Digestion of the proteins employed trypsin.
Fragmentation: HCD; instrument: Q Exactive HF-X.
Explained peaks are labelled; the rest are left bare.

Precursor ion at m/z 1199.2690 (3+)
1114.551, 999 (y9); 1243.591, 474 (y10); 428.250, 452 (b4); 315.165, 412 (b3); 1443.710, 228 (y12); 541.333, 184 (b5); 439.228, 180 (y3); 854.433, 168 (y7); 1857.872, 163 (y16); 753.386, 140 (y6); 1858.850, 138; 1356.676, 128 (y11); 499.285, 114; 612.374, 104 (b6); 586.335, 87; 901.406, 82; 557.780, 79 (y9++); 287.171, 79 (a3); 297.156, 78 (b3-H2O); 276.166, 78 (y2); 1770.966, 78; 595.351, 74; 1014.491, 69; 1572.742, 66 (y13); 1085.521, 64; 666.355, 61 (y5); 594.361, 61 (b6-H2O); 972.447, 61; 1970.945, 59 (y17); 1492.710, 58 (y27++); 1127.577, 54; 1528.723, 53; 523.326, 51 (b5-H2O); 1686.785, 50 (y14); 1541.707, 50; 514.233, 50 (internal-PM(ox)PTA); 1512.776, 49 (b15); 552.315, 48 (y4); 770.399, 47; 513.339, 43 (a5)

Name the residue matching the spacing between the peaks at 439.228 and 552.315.
A gap of 113.087 fits leucine or isoleucine (L/I), residue mass 113.084.

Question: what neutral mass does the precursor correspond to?
Result 3594.785 Da; calc: (m/z − 1.00728) × 3.

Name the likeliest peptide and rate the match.
#1 NSLLIAPM(ox)PTASTAQILGNNESIEPYTSNIYTR (confident)

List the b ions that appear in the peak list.
b3, b4, b5, b6 and b15.

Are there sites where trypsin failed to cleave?
Count: 0.

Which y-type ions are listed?
y2, y3, y4, y5, y6, y7, y9, y10, y11, y12, y13, y14, y16, y17 and y27.

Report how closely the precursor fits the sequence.
The computed m/z is 1199.2698; the error is therefore -0.7 ppm.